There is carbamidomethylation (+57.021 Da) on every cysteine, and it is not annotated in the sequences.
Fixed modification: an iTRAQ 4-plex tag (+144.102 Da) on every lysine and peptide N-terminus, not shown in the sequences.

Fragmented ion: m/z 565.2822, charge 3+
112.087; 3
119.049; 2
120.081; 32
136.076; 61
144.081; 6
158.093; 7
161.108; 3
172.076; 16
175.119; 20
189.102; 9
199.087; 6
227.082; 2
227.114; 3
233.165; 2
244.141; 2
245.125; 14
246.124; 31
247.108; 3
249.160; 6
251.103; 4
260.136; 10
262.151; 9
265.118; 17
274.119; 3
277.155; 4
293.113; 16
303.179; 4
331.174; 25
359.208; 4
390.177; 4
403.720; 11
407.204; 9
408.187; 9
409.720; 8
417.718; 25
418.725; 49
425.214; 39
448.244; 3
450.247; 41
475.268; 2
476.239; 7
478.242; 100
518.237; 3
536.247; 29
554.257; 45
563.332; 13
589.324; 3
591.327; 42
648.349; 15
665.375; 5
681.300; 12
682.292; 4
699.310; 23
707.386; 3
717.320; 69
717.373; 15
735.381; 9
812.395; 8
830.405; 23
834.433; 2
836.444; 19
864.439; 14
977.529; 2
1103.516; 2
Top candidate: DAFLGSFLYE[Dehydrated]YSR (35%) or DAFLGS[Dehydrated]FLYEYSR (35%)
The peaks do not settle the modification site.
Peak identities (first sequence): 112.087 imm(R-NH3), 120.081 imm(F), 136.076 imm(Y), 158.093 y1-NH3, 175.119 y1, 244.141 y2-H2O, 245.125 y2-NH3, 249.160 int(LY-CO), 251.103 int(YS), 260.136 b1, 262.151 y2, 277.155 int(LY), 303.179 a2, 331.174 b2, 407.204 y3-H2O, 408.187 y3-NH3, 425.214 y3, 450.247 a3, 478.242 b3, 518.237 y4-H2O, 536.247 y4, 563.332 a4, 591.327 b4, 648.349 b5, 681.300 y5-H2O, 699.310 y5, 707.386 a6, 717.373 b6-H2O, 735.381 b6, 812.395 y6, 864.439 b7-H2O, 977.529 b8-H2O, 1103.516 y9

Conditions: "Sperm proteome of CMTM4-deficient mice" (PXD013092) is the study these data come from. The sample was sourced from Mus musculus. Sample conditions: material: sperm; itraq mix: Cmtm4 knockout and wild type. The peptides result from digestion with trypsin. Tandem mass spectra were obtained on Q Exactive.